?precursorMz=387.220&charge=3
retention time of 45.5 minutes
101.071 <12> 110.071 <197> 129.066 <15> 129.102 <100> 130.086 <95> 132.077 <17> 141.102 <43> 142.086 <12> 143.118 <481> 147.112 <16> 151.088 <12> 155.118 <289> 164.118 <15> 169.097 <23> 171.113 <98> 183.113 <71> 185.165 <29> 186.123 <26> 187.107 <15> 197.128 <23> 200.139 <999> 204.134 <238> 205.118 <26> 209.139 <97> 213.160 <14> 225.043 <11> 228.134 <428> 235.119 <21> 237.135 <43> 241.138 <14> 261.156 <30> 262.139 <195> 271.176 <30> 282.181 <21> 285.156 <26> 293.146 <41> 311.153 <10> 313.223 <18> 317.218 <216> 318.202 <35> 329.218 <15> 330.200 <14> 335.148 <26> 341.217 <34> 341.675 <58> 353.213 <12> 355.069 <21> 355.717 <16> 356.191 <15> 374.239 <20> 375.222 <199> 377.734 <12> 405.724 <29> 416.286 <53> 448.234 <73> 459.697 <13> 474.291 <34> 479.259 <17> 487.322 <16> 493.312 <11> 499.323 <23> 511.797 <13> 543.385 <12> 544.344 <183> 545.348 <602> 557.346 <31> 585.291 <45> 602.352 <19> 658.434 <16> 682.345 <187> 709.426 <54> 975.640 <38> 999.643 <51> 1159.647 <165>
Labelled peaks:
335.148 → y2+ +C(cam)R
448.234 → y3+ +I
585.291 → y4+ +H
293.146 → y4++
682.345 → y5+ +P
341.675 → y5++
405.724 → y6++ +K
511.797 → y8++ +VI
237.135 → b2+ +HV
557.346 → b5-H2O+
209.139 → a2+
1159.647 → precursor+
110.071 → Imm-H
Rank 1: HVIKPHIC(cam)R (0.90)
PTMs: carbamidomethylation on C8; Elemental formula: C51H86N18O11S; Monoisotopic mass: 1158.6444 Da; Intensity explained: 16%; Neutral mass: 1158.638 Da; Residues the ladder does not order: C8-R9

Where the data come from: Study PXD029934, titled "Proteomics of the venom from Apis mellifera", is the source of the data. The specimen is from Apis mellifera. Experimental condition: material: crude venom. The proteins underwent trypsin digestion. These spectra were measured on Q Exactive HF-X.